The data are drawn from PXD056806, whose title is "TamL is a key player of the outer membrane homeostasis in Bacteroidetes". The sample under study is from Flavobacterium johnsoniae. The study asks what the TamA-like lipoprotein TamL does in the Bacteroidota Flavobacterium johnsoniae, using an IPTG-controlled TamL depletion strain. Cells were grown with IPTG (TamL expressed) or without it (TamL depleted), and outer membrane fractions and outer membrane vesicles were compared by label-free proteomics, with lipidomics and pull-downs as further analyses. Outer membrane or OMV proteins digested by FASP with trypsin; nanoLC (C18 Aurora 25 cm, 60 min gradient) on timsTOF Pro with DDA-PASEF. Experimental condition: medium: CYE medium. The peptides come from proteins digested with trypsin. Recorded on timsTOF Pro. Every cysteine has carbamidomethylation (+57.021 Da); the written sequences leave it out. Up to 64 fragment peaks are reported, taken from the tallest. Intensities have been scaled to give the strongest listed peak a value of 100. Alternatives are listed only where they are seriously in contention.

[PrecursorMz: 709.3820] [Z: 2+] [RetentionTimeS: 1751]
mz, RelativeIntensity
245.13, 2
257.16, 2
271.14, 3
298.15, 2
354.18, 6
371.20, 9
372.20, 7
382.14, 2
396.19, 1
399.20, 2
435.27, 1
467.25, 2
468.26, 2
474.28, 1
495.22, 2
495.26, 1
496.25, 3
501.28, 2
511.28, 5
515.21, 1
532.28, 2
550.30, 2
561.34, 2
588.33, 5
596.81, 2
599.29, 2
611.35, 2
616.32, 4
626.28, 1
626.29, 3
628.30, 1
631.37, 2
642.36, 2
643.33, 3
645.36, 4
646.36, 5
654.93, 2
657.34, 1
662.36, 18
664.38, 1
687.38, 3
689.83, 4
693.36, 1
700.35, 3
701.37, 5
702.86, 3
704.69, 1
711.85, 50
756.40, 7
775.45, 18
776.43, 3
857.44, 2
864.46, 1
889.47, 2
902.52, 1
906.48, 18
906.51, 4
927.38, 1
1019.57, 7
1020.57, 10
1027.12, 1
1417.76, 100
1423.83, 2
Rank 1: GANGVIMITSNKGR
Match probability: 0.99
Molecular formula: C58H104N20O19S
Calculated monoisotopic mass: 1416.7507 Da
Explained intensity: 56%
Backbone bonds with an ion: 8 of 13
Protein's organism: Flavobacterium johnsoniae
Measured neutral mass: 1416.749 Da
Order not fixed by the main ion series: G1-A2, G4-V5, N11-R14
Fragment matches: y4 at 474.28, y6 at 662.36, y7 at 775.45, y8 at 906.48, y9 at 1019.57, y11++ at 588.33, y12++ at 645.36, b5 at 399.20, b7 at 643.33, b8 at 756.40, b9 at 857.44, y8-NH3 at 889.47, y9-H2O++ at 501.28, b6-NH3 at 495.26, b7-NH3 at 626.29, a5 at 371.20, prec at 1417.76, int NGV at 271.14